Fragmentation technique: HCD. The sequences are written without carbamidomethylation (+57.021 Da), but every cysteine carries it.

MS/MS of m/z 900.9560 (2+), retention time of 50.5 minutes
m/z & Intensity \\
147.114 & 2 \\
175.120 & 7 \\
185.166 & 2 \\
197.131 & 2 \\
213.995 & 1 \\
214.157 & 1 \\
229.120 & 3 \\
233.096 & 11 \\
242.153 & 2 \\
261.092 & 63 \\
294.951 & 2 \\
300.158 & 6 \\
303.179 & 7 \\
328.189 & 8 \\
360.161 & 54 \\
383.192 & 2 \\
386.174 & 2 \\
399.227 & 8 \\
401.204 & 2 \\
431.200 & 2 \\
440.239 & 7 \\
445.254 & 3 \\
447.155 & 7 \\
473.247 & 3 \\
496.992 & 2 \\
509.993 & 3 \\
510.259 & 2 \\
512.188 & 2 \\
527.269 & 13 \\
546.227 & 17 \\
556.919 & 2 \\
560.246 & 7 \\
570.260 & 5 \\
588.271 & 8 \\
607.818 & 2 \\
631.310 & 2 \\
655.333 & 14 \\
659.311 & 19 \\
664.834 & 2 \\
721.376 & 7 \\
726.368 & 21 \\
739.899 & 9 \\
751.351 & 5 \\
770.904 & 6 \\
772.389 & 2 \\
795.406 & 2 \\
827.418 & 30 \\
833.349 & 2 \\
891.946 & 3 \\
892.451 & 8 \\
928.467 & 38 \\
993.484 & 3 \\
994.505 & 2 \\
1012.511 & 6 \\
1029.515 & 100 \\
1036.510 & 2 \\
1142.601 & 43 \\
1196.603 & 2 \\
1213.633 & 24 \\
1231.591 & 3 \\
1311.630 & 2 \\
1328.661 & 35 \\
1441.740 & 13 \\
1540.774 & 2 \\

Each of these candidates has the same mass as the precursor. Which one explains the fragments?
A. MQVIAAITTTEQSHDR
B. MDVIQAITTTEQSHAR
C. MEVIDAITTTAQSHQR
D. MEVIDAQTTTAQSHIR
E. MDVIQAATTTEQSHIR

Candidate C: MEVIDAITTTAQSHQR.

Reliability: near certain, 99%
Fragment matches: y1 = 175.120, y2 = 303.179, y3 = 440.239, y4 = 527.269, y5 = 655.333, y6 = 726.368, y7 = 827.418, y8 = 928.467, y9 = 1029.515, y10 = 1142.601, y11 = 1213.633, y12 = 1328.661, y12 2+ = 664.834, y13 = 1441.740, y13 2+ = 721.376, y14 2+ = 770.904, b2 = 261.092, b3 = 360.161, b4 = 473.247, b5 = 588.271, b6 = 659.311, b7 = 772.389, y11-NH3 = 1196.603, y12-NH3 = 1311.630, b5-H2O = 570.260, a2 = 233.096, prec-H2O 2+ = 891.946, prec-NH3 2+ = 892.451, EV internal = 229.120, IDA internal = 300.158, VID internal = 328.189, VIDA internal = 399.227, DAIT internal = 401.204